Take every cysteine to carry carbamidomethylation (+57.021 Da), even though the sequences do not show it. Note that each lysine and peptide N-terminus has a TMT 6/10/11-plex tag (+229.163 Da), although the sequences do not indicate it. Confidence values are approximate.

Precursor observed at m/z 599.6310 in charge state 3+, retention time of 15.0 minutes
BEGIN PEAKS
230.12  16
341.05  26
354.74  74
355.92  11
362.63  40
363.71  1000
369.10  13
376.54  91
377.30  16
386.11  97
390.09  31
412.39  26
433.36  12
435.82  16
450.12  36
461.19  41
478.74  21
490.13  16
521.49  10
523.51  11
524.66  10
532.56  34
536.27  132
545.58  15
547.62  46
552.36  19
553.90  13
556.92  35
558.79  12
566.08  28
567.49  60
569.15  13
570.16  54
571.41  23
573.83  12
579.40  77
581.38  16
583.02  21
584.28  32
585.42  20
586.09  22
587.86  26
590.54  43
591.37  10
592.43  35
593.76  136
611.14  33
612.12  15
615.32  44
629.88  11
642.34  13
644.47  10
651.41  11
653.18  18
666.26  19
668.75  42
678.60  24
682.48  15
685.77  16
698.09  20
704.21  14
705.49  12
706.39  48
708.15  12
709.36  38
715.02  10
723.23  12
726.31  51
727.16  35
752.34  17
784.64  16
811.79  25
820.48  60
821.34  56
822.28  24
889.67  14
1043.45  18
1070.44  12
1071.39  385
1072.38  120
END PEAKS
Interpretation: CAPGHFGDPSRPGGR (0.99)
Modified residues: only the fixed ones
Calculated mass: 1795.8739 Da
Mass error: -1.5 ppm
Matched intensity: 59%
Bond coverage: 8 of 14
From protein: Laminin subunit beta-2 (LAMB2, P55268)
Position in protein: 968-982
Protein's organism: Homo sapiens
Measured neutral mass: 1795.871 Da
Assignments:
386.11: y4
726.31: y7
363.71: y7^2+
668.75: y13^2+
390.09: b1
461.19: b2
615.32: b4
376.54: b5^2+
478.74: b7^2+
1071.39: b8
536.27: b8^2+
706.39: b11^2+
811.79: b14^2+
593.76: precursor-H2O^3+
1072.38: b8 13C

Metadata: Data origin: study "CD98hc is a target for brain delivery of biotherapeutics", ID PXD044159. Sample organism: Homo sapiens. Peptides were generated by digestion with trypsin. Peptides were fragmented with CID and the spectra were recorded on Orbitrap Fusion. Fragment tolerance: 0.5 m/z.